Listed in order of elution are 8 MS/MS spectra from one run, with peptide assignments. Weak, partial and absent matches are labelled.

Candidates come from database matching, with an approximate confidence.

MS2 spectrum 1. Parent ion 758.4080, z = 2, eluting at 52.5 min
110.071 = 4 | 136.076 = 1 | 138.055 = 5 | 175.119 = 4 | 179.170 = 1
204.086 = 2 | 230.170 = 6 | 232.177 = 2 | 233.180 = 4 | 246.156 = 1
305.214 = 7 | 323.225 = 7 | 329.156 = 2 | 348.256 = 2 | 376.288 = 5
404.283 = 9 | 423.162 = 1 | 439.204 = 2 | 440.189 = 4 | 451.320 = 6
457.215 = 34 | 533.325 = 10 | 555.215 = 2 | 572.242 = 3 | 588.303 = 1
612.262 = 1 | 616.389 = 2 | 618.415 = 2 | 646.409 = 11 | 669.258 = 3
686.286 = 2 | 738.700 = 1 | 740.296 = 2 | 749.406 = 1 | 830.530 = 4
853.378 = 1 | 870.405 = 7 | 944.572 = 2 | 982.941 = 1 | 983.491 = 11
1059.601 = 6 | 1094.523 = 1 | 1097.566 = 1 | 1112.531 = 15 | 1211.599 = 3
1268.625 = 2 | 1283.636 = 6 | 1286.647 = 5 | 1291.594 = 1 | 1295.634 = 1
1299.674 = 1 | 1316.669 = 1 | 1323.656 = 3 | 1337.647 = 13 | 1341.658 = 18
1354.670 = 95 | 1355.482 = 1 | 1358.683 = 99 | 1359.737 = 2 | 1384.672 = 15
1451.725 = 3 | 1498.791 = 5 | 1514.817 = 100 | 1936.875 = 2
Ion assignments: 175.119 (y1+ +R); 329.156 (y3+ +GN[Ammonia-loss]); 457.215 (y4+ +Q); 572.242 (y5+ +D); 686.286 (y6+ +N); 870.405 (y8+ +IA); 983.491 (y9+ +I); 1112.531 (y10+ +E); 404.283 (b1+ +[TMTpro]-V); 533.325 (b2+ +E); 646.409 (b3+ +I); 830.530 (b5+ +IA); 944.572 (b6+ +N); 1059.601 (b7+ +D); 439.204 (y4-H2O+); 440.189 (y4-NH3+); 555.215 (y5-NH3+); 669.258 (y6-NH3+); 740.296 (y7-NH3+); 853.378 (y8-NH3+); 1094.523 (y10-H2O+); 376.288 (a1+); 618.415 (a3+); 749.406 (prec-H2O++); 305.214 (tag ion)
Rank 1: [TMTpro]-VEIIANDQGN[Ammonia-loss]R
Confidence: 60%
Competing matches: [TMTpro]-VEIIANDQ[Ammonia-loss]GNR 15%
Positional isomers that this scan does not fully resolve.
Measured neutral mass: 1514.801 Da

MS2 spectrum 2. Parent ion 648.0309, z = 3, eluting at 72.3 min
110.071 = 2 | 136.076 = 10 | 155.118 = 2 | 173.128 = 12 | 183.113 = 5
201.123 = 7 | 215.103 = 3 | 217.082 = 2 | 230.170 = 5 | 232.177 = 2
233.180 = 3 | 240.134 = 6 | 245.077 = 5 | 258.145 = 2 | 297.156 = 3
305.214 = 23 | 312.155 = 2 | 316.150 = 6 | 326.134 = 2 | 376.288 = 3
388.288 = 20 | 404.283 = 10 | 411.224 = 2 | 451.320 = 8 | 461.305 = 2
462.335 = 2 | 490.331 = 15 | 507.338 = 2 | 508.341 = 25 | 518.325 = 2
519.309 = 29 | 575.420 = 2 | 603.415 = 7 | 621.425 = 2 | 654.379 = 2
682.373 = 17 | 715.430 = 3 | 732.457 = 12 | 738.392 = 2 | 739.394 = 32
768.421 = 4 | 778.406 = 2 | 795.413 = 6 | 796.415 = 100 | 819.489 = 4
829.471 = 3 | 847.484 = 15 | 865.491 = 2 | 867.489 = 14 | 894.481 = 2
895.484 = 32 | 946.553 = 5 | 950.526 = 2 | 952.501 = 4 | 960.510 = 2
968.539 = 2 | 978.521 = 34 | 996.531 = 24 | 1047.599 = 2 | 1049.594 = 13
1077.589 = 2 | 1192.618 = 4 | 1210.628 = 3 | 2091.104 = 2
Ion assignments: 451.320 (y1+ +K[TMTpro]); 508.341 (y2+ +G); 621.425 (y3+ +L); 732.457 (y4+ +E[Dehydrated]); 847.484 (y5+ +D); 946.553 (y6+ +V); 1047.599 (y7+ +T); 404.283 (b1+ +[TMTpro]-V); 519.309 (b2+ +D); 682.373 (b3+ +Y); 739.394 (b4+ +G); 796.415 (b5+ +G); 895.484 (b6+ +V); 996.531 (b7+ +T); 1210.628 (b9+ +VD); 490.331 (y2-H2O+); 603.415 (y3-H2O+); 715.430 (y4-NH3+); 829.471 (y5-H2O+); 778.406 (b5-H2O+); 978.521 (b7-H2O+); 1077.589 (b8-H2O+); 1192.618 (b9-H2O+); 376.288 (a1+); 654.379 (a3+); 768.421 (a5+); 867.489 (a6+); 968.539 (a7+); 173.128 (internal-VT-CO); 183.113 (internal-VT-H2O); 201.123 (internal-VT); 215.103 (internal-VD); 240.134 (internal-GVT-H2O); 258.145 (internal-GVT); 316.150 (internal-TVD); 326.134 (internal-VDE[Dehydrated]); 136.076 (imm. Y); 305.214 (tag ion)
Rank 1: [TMTpro]-VDYGGVTVDE[Dehydrated]LGK[TMTpro]
Confidence: 85%
Calculated mass: 1941.0704 Da
Protein: Phosphatidylethanolamine-binding protein 1 (Pebp1, P31044)
Measured neutral mass: 1941.071 Da
Order taken from the database: none

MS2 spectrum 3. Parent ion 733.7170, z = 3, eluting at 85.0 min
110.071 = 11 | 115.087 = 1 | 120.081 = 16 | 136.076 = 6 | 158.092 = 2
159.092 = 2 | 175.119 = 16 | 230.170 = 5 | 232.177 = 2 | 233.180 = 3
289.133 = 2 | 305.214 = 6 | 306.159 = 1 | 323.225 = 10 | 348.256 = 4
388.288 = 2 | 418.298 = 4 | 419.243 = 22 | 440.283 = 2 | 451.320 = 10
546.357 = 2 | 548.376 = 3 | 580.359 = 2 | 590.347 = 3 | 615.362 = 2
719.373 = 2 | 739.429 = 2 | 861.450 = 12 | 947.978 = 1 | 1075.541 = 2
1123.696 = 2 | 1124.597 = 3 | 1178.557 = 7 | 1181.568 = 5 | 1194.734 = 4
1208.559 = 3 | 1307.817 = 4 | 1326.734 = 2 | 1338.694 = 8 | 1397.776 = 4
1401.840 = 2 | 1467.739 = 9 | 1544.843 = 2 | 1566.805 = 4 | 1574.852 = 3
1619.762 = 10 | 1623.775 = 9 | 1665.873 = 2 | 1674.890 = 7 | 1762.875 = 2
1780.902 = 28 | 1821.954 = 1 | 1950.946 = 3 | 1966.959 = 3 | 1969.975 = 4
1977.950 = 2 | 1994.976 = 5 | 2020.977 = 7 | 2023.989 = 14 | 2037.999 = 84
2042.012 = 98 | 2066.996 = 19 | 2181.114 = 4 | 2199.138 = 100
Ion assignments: nothing assigned
Rank 1: none found
Measured neutral mass: 2198.129 Da

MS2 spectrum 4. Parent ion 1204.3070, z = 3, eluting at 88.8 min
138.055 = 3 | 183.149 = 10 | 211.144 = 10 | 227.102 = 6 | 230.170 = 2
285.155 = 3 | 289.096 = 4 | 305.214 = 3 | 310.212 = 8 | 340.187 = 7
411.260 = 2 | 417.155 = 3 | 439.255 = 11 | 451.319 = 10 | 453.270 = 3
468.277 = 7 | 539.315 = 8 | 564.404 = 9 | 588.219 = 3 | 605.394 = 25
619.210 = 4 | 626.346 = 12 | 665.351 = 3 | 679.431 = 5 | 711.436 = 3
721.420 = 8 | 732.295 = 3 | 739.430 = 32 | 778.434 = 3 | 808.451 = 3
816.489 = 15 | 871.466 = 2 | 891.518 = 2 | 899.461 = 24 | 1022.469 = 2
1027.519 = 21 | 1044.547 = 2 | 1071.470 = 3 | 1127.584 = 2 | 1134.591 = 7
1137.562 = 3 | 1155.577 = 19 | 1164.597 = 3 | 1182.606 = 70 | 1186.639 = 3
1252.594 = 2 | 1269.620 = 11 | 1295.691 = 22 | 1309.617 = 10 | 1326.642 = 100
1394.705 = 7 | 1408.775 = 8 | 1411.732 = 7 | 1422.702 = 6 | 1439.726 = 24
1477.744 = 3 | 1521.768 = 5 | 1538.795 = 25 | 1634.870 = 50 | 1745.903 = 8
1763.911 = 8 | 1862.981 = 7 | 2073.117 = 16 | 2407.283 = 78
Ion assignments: 451.319 (y1+ +K[TMTpro]); 564.404 (y2+ +L); 679.431 (y3+ +D); 816.489 (y4+ +H); 1182.606 (y8+); 1295.691 (y9+ +L); 1408.775 (y10+ +I); 1634.870 (y12+ +PE); 1763.911 (y13+ +E); 1862.981 (y14+ +V); 2073.117 (y16+ +PI); 468.277 (b1+ +[TMTpro]-Y); 539.315 (b2+ +A); 626.346 (b3+ +S); 739.430 (b4+ +I); 899.461 (b5+ +C[Carbamidomethyl]); 1027.519 (b6+ +Q); 1155.577 (b7+ +Q); 1269.620 (b8+ +N); 1326.642 (b9+ +G); 1439.726 (b10+ +I); 1538.795 (b11+ +V); 1164.597 (y8-H2O+); 1745.903 (y13-H2O+); 721.420 (b4-H2O+); 1137.562 (b7-H2O+); 1252.594 (b8-NH3+); 1309.617 (b9-NH3+); 1422.702 (b10-NH3+); 1521.768 (b11-NH3+); 711.436 (a4+); 871.466 (a5+); 1127.584 (a7+); 1411.732 (a10+); 183.149 (internal-PI-CO); 211.144 (internal-PI); 227.102 (internal-EP); 285.155 (internal-NGI); 289.096 (internal-C[Carbamidomethyl]Q); 310.212 (internal-IVP); 340.187 (internal-PEI); 417.155 (internal-C[Carbamidomethyl]QQ); 439.255 (internal-PIVE); 453.270 (internal-PEIL); 619.210 (internal-PD[Dehydrated]GDHD); 665.351 (internal-PIVEPE); 305.214 (tag ion)
Rank 1: [TMTpro]-YASIC[Carbamidomethyl]QQNGIVPIVEPEILPD[Dehydrated]GDHDLK[TMTpro]
Confidence: 45%
Competing matches: [TMTpro]-YASIC[Carbamidomethyl]QQNGIVPIVEPEILPDGD[Dehydrated]HDLK[TMTpro] 40%
Positional isomers that this scan does not fully resolve.
Measured neutral mass: 3609.899 Da

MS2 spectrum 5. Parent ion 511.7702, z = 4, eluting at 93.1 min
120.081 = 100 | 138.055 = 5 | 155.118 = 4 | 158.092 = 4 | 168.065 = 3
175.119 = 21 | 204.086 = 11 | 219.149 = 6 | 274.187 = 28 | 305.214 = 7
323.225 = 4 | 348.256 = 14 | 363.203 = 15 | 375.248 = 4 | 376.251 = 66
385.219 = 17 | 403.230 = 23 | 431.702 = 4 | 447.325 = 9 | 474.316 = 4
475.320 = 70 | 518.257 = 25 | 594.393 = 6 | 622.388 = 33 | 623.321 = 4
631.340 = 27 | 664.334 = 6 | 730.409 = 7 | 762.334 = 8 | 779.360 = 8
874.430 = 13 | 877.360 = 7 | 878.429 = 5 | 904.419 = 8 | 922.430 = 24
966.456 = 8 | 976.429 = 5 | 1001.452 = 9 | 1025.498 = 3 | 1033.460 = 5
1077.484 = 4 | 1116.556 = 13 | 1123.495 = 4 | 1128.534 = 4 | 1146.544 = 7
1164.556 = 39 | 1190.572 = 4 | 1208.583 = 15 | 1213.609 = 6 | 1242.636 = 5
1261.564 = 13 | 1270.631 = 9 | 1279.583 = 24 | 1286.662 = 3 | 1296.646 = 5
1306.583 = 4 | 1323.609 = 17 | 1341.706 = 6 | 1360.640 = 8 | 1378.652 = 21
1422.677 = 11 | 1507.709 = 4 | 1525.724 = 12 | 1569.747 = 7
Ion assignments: 175.119 (y1+ +R); 274.187 (y2+ +V); 403.230 (y3+ +E); 518.257 (y4+ +D); 631.340 (y5+ +I); 730.409 (y6+ +V); 1208.583 (y10+); 1323.609 (y11+ +D); 1422.677 (y12+ +V); 1569.747 (y13+ +F); 376.251 (b1+ +[TMTpro]-A); 475.320 (b2+ +V); 622.388 (b3+ +F); 1116.556 (b7+); 1213.609 (b8+ +P); 158.092 (y1-NH3+); 385.219 (y3-H2O+); 1077.484 (y9-H2O+); 1190.572 (y10-H2O+); 1306.583 (y11-NH3+); 1296.646 (b9-H2O+); 348.256 (a1+); 447.325 (a2+); 594.393 (a3+); 120.081 (imm. F); 305.214 (tag ion)
Rank 1: [TMTpro]-AVFVDLEPTVIDEVR with a calcium ion in place of two protons (+37.947 Da); the site is not settled
Confidence: 90%
Measured neutral mass: 2043.052 Da

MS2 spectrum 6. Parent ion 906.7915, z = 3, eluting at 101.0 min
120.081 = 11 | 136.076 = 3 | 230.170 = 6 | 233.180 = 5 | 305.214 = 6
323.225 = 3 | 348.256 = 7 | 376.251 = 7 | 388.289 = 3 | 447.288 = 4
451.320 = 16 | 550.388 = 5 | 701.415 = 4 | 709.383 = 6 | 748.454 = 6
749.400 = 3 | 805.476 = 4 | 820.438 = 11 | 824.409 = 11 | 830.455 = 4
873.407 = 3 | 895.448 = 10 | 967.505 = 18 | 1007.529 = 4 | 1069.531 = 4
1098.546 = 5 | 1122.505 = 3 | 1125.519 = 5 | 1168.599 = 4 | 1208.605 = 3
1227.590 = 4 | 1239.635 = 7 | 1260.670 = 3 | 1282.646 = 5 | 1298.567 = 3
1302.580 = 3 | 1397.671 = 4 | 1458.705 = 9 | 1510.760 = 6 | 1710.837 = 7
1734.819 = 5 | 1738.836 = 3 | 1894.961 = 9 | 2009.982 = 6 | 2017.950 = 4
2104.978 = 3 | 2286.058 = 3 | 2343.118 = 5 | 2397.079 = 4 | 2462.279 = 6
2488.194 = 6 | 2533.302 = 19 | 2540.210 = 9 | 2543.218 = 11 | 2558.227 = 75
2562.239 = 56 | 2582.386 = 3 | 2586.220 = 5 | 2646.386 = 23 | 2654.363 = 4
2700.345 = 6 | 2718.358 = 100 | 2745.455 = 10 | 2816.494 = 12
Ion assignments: 451.320 (y1+ +K[TMTpro]); 701.415 (y3+ +SY); 830.455 (y4+ +E); 1260.670 (y8+); 1397.671 (y9+ +D[Cation:Na]); 1510.760 (y10+ +L); 1710.837 (y12+ +AE); 1894.961 (y14+ +AI); 2009.982 (y15+ +D); 2343.118 (y18+ +AFD); 376.251 (b1+ +[TMTpro]-A); 447.288 (b2+ +A); 709.383 (b4+ +FD); 824.409 (b5+ +D); 895.448 (b6+ +A); 1208.605 (b9+ +IAE); 1458.705 (b11+ +LD[Cation:Na]); 2017.950 (b16+); 2104.978 (b17+ +S); 348.256 (a1+); 2718.358 (prec+); 120.081 (imm. F); 136.076 (imm. Y); 305.214 (tag ion)
Rank 1: [TMTpro]-AAFDDAIAELDTLSEESYK[TMTpro] + a sodium ion in place of a proton (+21.982 Da) (site open)
Confidence: 90%
Protein: 14-3-3 protein epsilon (Ywhae, P62260)
Measured neutral mass: 2717.353 Da

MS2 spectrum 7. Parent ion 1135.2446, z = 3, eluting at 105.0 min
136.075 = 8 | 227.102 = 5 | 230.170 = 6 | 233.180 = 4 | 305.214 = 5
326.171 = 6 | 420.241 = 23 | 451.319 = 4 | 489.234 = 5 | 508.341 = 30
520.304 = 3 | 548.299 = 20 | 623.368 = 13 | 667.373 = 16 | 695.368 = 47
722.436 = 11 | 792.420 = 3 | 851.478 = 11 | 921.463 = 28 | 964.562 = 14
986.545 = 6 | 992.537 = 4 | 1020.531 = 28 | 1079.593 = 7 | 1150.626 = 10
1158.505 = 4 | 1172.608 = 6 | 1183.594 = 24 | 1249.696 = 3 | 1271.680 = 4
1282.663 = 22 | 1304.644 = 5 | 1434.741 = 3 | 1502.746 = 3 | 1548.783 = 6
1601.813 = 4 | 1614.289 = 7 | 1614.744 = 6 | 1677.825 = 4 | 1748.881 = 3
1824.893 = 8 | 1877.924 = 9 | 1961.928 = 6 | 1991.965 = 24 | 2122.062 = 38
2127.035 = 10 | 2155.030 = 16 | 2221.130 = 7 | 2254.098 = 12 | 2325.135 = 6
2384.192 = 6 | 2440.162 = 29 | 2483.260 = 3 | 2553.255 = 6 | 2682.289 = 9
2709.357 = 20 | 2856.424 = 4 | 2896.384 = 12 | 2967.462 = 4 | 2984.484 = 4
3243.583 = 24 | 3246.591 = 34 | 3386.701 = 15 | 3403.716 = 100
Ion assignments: 451.319 (y1+ +K[TMTpro]); 508.341 (y2+ +G); 623.368 (y3+ +D); 722.436 (y4+ +V); 851.478 (y5+ +E); 964.562 (y6+ +I); 1079.593 (y7+ +D); 1150.626 (y8+ +A); 1249.696 (y9+ +V); 1677.825 (y12+ +E[Cation:Na]NY); 1824.893 (y13+ +F); 2122.062 (y16+ +PTV); 2221.130 (y17+ +V); 2384.192 (y18+ +Y); 2483.260 (y19+ +V); 2709.357 (y21+ +PE); 2856.424 (y22+ +F); 2984.484 (y23+ +Q); 420.241 (b1+ +[TMTpro]-D); 548.299 (b2+ +Q); 695.368 (b3+ +F); 792.420 (b4+ +P); 921.463 (b5+ +E); 1020.531 (b6+ +V); 1183.594 (b7+ +Y); 1282.663 (b8+ +V); 1877.924 (b13+); 1991.965 (b14+ +N); 2155.030 (b15+ +Y); 2254.098 (b16+ +V); 2325.135 (b17+ +A); 2440.162 (b18+ +D); 2553.255 (b19+ +I); 2682.289 (b20+ +E); 2896.384 (b22+ +VD); 2967.462 (y23-NH3+); 520.304 (a2+); 667.373 (a3+); 992.537 (a6+); 2127.035 (a15+); 3403.716 (prec+); 227.102 (internal-PE); 326.171 (internal-PEV); 489.234 (internal-PEVY); 136.075 (imm. Y); 305.214 (tag ion)
Rank 1: [TMTpro]-DQFPEVYVPTVFENYVADIEVDGK[TMTpro] with a sodium ion in place of a proton (+21.982 Da) (unlocalised)
Confidence: 90%
Measured neutral mass: 3402.712 Da

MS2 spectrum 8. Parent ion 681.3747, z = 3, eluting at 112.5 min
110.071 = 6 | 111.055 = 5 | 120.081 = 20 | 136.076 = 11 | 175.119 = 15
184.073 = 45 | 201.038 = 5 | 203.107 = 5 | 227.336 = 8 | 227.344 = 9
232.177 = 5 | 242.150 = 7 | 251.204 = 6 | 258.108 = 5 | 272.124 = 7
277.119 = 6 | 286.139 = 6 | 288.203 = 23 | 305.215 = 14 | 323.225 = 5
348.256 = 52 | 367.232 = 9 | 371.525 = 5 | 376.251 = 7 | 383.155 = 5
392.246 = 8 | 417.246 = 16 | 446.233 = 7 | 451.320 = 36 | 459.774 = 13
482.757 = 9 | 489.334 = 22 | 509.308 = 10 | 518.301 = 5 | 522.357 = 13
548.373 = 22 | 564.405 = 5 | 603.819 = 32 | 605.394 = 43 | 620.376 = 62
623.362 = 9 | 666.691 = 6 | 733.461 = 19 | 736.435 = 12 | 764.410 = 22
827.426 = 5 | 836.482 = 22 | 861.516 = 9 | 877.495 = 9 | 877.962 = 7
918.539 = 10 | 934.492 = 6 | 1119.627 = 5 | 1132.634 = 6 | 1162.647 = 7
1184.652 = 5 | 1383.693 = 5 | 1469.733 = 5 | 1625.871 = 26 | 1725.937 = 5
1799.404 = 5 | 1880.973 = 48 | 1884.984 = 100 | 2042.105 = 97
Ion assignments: 175.119 (y1+ +R); 288.203 (y2+ +I); 417.246 (y3+ +E); 482.757 (y8++); 603.819 (y10++ +LE); 376.251 (b1+ +[TMTpro]-A); 836.482 (b5+); 1625.871 (b12+); 348.256 (a1+); 2042.105 (prec+); 120.081 (imm. F); 305.215 (tag ion)
Rank 1: [TMTpro]-AVFVDLEPTVIDEIR and a sodium ion in place of a proton (+21.982 Da), position not fixed by the fragments
Confidence: 40%
Measured neutral mass: 2041.102 Da

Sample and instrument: Biological source: Rattus norvegicus. Digest: trypsin. These spectra were measured on Q Exactive HF.